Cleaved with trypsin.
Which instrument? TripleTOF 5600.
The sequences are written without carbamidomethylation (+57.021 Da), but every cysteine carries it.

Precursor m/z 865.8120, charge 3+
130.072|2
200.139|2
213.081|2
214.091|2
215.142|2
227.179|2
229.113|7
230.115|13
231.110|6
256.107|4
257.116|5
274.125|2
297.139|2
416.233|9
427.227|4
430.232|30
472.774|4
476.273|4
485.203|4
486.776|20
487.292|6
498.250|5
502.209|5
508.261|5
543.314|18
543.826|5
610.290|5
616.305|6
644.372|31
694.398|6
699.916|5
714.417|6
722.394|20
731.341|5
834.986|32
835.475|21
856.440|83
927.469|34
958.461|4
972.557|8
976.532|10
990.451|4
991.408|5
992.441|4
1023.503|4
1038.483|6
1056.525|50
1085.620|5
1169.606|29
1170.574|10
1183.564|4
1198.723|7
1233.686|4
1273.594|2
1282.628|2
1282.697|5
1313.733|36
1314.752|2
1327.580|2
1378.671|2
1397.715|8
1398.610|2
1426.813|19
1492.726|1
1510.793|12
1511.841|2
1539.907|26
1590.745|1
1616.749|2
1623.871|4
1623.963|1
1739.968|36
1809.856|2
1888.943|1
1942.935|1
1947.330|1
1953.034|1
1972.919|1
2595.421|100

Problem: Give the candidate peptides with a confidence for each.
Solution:
1. RVHDTIHLLLDLLEAPDPASLEK [secure, 99%]

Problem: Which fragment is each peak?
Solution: 430.232 (b7 2+), 476.273 (y4), 486.776 (b8 2+), 508.261 (b4), 543.314 (b9 2+), 644.372 (y6), 694.398 (a6), 722.394 (b6), 834.986 (b14 2+), 856.440 (y8), 927.469 (y9), 972.557 (b8), 976.532 (b17 2+), 1056.525 (y10), 1085.620 (b9), 1169.606 (y11), 1198.723 (b10), 1282.697 (y12), 1313.733 (b11), 1397.715 (y13), 1426.813 (b12), 1510.793 (y14), 1539.907 (b13), 1623.871 (y15), 1739.968 (b15), 2595.421 (parent)

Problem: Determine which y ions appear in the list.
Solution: y4, y6, y8, y9, y10, y11, y12, y13, y14 and y15.

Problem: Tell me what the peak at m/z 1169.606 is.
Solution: m/z 1169.606 corresponds to y11, i.e. the last 11 residues (LEAPDPASLEK), charge 1+.

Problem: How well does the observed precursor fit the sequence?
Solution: The calculated m/z comes out at 865.8095, for an error of +2.8 ppm.